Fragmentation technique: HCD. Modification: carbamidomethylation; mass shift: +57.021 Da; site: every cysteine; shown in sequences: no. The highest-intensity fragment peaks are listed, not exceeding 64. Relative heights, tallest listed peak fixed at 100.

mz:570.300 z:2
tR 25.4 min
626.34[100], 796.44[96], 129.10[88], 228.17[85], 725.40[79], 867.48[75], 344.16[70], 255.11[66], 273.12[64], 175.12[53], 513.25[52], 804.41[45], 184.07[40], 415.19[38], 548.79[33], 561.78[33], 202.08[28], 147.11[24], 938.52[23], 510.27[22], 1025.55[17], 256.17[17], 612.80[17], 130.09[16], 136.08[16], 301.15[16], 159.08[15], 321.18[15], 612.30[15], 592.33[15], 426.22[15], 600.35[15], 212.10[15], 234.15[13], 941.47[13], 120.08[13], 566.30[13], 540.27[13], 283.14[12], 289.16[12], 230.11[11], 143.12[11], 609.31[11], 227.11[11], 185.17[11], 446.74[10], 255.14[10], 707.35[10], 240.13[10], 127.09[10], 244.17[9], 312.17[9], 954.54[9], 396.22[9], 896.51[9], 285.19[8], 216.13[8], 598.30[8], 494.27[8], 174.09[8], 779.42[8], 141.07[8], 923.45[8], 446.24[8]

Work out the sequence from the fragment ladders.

In neutral form, the 2+ precursor at m/z 570.300 has a mass of 1138.585 Da.

We read the y series from the C-terminus, starting from water plus a proton (19.018):
y1 175.12: +156.10 = R
y2 289.16: +114.04 = N
y3 426.22: +137.06 = H
y4 513.25: +87.03 = S
y5 626.34: +113.09 = L/I
y6 725.40: +99.06 = V
y7 796.44: +71.04 = A
y8 867.48: +71.04 = A
y9 938.52: +71.04 = A
y10 1025.55: +87.03 = S
Remaining mass between the last y ion and MH+: 114.04 = possibly N, or G + G

b ladder, starting at 1.007 for a proton, read from the N-terminus:
b2 202.08: +201.07 = possibly N + S (order not shown)
b3 273.12: +71.04 = A
b4 344.16: +71.04 = A
b5 415.19: +71.03 = A

What the steps support is [gap 114.04]SAAAVLSHNR; they leave the rest open. Any L could be I.

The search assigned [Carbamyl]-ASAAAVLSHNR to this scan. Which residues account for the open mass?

114.04: [Carbamyl]-A, 114.043 by calculation
Calculated mass 1138.584 Da; observed 1138.585 Da.

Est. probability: 0.99
Interpreted peaks:
y1: 175.12
y2: 289.16
y3: 426.22
y4: 513.25
y5: 626.34
y6: 725.40
y7: 796.44
y8: 867.48
y9: 938.52
y10: 1025.55
b2: 202.08
b3: 273.12
b4: 344.16
b5: 415.19
y5-NH3: 609.31
y7-NH3: 779.42
b2-H2O: 184.07
b3-H2O: 255.11
a2: 174.09
SA-H2O internal: 141.07
SA internal: 159.08
SAA-H2O internal: 212.10
SAA internal: 230.11
SAAA internal: 301.15